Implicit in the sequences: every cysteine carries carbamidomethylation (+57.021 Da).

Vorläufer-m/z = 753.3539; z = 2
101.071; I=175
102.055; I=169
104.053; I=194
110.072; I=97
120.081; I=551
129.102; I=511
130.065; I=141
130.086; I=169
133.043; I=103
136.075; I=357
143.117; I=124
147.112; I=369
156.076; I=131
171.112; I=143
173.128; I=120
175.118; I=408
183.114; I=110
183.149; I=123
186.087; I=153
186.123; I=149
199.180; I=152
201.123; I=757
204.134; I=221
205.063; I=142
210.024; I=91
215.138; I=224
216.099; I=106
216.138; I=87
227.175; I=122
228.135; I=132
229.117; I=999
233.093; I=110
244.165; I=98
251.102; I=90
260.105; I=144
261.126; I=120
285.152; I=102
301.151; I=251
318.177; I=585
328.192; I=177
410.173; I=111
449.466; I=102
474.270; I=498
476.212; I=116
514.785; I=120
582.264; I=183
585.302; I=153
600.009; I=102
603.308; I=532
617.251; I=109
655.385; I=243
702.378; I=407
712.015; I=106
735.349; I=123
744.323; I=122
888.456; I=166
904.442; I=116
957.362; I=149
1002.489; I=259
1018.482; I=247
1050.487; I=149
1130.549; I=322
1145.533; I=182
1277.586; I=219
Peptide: VEM(ox)GANWVEGVNGK, 99%
Molecular formula: C64H100N18O22S
Monoisotopic mass: 1504.6980 Da
Explained intensity: 52%
Backbone bonds with an ion: 10 of 13
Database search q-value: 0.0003
Neutral mass: 1504.693 Da
Order not fixed by the main ion series: V1-E2, G4-A5, G10-V11
Marked peaks:
101.071; I=175 <unknown>
102.055; I=169 <imm E>
104.053; I=194 <imm M>
110.072; I=97 <unknown>
120.081; I=551 <unknown>
129.102; I=511 <y1-H2O>
130.065; I=141 <unknown>
130.086; I=169 <y1-NH3>
133.043; I=103 <unknown>
136.075; I=357 <unknown>
143.117; I=124 <unknown>
147.112; I=369 <y1>
156.076; I=131 <unknown>
171.112; I=143 <unknown>
173.128; I=120 <unknown>
175.118; I=408 <unknown>
183.114; I=110 <unknown>
183.149; I=123 <unknown>
186.087; I=153 <AN internal>
186.123; I=149 <y2-H2O>
199.180; I=152 <unknown>
201.123; I=757 <a2>
204.134; I=221 <y2>
205.063; I=142 <M(ox)G internal>
210.024; I=91 <unknown>
215.138; I=224 <unknown>
216.099; I=106 <unknown>
216.138; I=87 <unknown>
227.175; I=122 <unknown>
228.135; I=132 <unknown>
229.117; I=999 <b2>
233.093; I=110 <unknown>
244.165; I=98 <unknown>
251.102; I=90 <unknown>
260.105; I=144 <unknown>
261.126; I=120 <unknown>
285.152; I=102 <unknown>
301.151; I=251 <y3-NH3>
318.177; I=585 <y3>
328.192; I=177 <unknown>
410.173; I=111 <unknown>
449.466; I=102 <unknown>
474.270; I=498 <y5>
476.212; I=116 <unknown>
514.785; I=120 <unknown>
582.264; I=183 <unknown>
585.302; I=153 <y6-H2O>
600.009; I=102 <unknown>
603.308; I=532 <y6>
617.251; I=109 <unknown>
655.385; I=243 <unknown>
702.378; I=407 <y7>
712.015; I=106 <unknown>
735.349; I=123 <unknown>
744.323; I=122 <unknown>
888.456; I=166 <y8>
904.442; I=116 <unknown>
957.362; I=149 <unknown>
1002.489; I=259 <y9>
1018.482; I=247 <unknown>
1050.487; I=149 <unknown>
1130.549; I=322 <y11>
1145.533; I=182 <unknown>
1277.586; I=219 <y12>

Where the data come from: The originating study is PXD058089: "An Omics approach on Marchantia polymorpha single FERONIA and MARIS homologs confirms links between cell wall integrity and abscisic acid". Derived from Marchantia polymorpha. Sample details: run type: fraction series; material: thallus with rhizoids; pooled conditions: Tak-1, Tak-2, Mpfer-1, Mpmri-1; extract: strong cation exchange fractionation; fraction: SCX fraction 6. The protease used was trypsin. Fragmentation: HCD; instrument: Q Exactive Plus.